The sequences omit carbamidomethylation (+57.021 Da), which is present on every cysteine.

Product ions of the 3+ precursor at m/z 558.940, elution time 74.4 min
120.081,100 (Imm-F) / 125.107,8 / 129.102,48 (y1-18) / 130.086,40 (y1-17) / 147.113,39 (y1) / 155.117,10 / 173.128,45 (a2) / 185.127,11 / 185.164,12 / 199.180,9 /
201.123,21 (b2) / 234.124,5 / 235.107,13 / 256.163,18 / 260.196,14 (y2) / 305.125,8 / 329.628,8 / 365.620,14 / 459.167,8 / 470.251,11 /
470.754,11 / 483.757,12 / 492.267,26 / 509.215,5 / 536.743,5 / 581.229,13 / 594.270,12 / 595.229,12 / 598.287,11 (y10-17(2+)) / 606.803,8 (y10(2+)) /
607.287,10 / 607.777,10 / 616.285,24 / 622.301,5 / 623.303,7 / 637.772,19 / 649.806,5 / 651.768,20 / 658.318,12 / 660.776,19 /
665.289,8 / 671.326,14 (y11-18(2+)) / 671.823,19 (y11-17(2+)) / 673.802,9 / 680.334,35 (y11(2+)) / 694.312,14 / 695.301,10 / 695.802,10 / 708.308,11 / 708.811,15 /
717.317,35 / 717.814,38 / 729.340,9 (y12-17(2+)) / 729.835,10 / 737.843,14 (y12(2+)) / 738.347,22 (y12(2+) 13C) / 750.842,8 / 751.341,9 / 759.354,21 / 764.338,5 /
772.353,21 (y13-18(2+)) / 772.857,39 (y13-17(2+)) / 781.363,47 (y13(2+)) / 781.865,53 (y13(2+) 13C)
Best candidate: LSDFNDITNMLLLK + a calcium ion in place of two protons (+37.947 Da) (site open)
Probability: 0.40

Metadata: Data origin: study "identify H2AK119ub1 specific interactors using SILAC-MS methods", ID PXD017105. Sample: Homo sapiens. Sample details: strain: HEK293T; material: nuclear extract pull-down; extract: mononucleosome pull-down, in-gel digest; bait: H2AK119ub1 mononucleosome and unmodified H2A mononucleosome mixed. The proteins were cleaved with trypsin. The fragmentation method was HCD, and the measurements were made on Q Exactive.